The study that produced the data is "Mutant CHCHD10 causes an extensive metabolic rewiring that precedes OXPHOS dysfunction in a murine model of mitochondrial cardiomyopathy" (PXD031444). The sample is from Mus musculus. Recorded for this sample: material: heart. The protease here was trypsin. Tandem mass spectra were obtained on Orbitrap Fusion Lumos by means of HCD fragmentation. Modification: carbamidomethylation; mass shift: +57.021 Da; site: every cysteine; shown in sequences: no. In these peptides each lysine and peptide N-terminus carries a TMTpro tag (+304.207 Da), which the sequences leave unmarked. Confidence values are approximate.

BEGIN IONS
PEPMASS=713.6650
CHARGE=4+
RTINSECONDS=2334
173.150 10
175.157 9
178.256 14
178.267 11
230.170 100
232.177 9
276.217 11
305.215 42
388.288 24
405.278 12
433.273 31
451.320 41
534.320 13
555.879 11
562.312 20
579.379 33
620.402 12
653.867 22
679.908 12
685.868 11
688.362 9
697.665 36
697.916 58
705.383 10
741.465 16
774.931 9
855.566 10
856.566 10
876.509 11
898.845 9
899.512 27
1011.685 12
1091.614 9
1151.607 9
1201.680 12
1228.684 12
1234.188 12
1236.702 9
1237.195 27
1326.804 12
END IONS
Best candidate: QEM(+15.99)NKDLEEVKQK (prob. 99%)
Mods: oxidation on M3; Elemental formula: C99[13C]28H215N23[15N]8O38S; Matched intensity: 47%; Backbone bonds with an ion: 8 of 12; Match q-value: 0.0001; From protein: Apolipoprotein A-I (Apoa1, Q00623); Position in protein: 107-119
Interpreted peaks: p-CH4SO 4+ iso1 = 697.916; tag ion = 305.215; y(1) = 451.320; p-CH4SO 4+ = 697.665; y(2) = 579.379; b(1) = 433.273; b(2) = 562.312; y(7) 2+ = 741.465; a(2) = 534.320; y(5) 2+ = 620.402; y(3) = 1011.685; a(1) = 405.278; y(12)-NH3 2+ = 1201.680; y(4) 2+ = 555.879; b(6) 2+ = 685.868